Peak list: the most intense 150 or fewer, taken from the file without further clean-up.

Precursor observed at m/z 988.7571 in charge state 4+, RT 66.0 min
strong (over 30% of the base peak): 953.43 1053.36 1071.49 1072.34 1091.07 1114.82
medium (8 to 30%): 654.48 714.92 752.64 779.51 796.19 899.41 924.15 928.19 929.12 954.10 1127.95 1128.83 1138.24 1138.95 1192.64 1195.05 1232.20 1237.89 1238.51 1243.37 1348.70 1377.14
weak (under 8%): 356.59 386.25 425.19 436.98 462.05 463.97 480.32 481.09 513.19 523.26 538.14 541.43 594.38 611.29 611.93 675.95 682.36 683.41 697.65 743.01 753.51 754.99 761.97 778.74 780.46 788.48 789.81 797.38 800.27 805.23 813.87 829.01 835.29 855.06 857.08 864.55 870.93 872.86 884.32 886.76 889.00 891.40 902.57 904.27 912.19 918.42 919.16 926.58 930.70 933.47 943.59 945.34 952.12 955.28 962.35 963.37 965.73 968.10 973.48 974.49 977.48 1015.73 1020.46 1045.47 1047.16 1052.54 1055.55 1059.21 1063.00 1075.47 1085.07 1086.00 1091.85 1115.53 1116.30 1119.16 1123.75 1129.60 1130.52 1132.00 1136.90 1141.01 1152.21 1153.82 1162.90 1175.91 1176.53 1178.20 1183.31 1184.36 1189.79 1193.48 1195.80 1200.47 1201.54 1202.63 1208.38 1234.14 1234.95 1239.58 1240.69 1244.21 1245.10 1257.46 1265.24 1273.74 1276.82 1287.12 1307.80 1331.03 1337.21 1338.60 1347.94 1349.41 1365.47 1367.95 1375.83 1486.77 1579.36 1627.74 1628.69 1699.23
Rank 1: LQQGLAANPSGYGPLTELPDWSYADGRPAPPMKGQLR, highly likely
Precursor mass error: +6.5 ppm; Explained intensity: 33%; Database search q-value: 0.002; Measured neutral mass: 3950.999 Da; Order taken from the database: L1-Q2, G4-L5, P9-S10, G11-Y12, P14-L15, P19-D25, G26-A29, P30-R37
Labelled peaks: 926.58 [y8], 1307.80 [y12], 1071.49 [y19^2], 714.92 [y19^3], 1127.95 [y20^2], 752.64 [y20^3], 1192.64 [y21^2], 1243.37 [y22^2], 899.41 [y24^3], 1377.14 [y25^2], 1486.77 [y27^2], 1091.07 [y30^3], 1114.82 [y31^3], 1138.24 [y32^3], 1195.05 [y34^3], 1237.89 [y35^3], 611.29 [b6], 682.36 [b7], 796.19 [b8], 1200.47 [b12], 779.51 [b8-17], 654.48 [y12^2 or a7], 683.41 [b7 iso1], 780.46 [b8-17 iso1], 797.38 [b8 iso1], 1201.54 [b12 iso1]

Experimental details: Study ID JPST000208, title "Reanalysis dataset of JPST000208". The material is from Homo sapiens. Recorded for this sample: material: cultured cells; health: colorectal cancer; mixed cell lines: SW480 (non-metastatic) and SW620 (metastatic). Digest: trypsin. The data come from LTQ Orbitrap Velos. Fragment masses are of low resolution, good to about 0.5 m/z.